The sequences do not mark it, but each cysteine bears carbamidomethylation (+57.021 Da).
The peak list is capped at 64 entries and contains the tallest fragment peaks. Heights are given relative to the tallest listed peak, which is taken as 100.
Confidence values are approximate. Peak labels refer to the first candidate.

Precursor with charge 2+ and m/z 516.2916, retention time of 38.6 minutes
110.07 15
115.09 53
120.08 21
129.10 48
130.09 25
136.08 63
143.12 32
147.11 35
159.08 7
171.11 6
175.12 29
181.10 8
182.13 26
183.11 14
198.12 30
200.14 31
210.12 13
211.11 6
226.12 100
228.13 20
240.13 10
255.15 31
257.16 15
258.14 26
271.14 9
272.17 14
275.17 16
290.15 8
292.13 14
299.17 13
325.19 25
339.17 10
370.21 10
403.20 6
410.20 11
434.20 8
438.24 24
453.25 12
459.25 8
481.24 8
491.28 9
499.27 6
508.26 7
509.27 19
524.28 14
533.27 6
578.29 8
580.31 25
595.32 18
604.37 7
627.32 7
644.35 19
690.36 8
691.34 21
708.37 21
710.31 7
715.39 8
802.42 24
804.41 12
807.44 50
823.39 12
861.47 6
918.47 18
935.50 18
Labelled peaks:
147.11,y1 +K
491.28,y5
604.37,y6 +I
861.47,y8 +QE
171.11,b2 +GI
299.17,b3 +Q
129.10,y1-H2O
130.09,y1-NH3
410.20,b4-H2O
143.12,a2
Peptide candidates:
1) GIQEIASSVK | fairly high, 90%
Mods: none; Formula: C44H78N12O16; Mass error: +2.7 ppm; Backbone bonds with an ion: 5 of 9; Protein match: Dihydrolipoamide acetyltransferase component of pyruvate dehydrogenase complex (PDHX, G1SU97); Position in protein: 381-390; Species: Oryctolagus cuniculus; Precursor neutral mass: 1030.569 Da

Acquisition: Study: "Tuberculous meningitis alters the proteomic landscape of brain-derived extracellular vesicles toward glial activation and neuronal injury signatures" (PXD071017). The biological material was derived from Oryctolagus cuniculus. Brain-derived extracellular vesicles were isolated from young rabbits with tuberculous meningitis (Mycobacterium tuberculosis infection) and from age-matched uninfected controls. Label-free proteomics compared the EV protein content between infected and uninfected animals, with 5 animals per group. Conditions of this sample: material: brain-derived extracellular vesicles. The peptides come from proteins digested with trypsin. The data come from Orbitrap Exploris 240.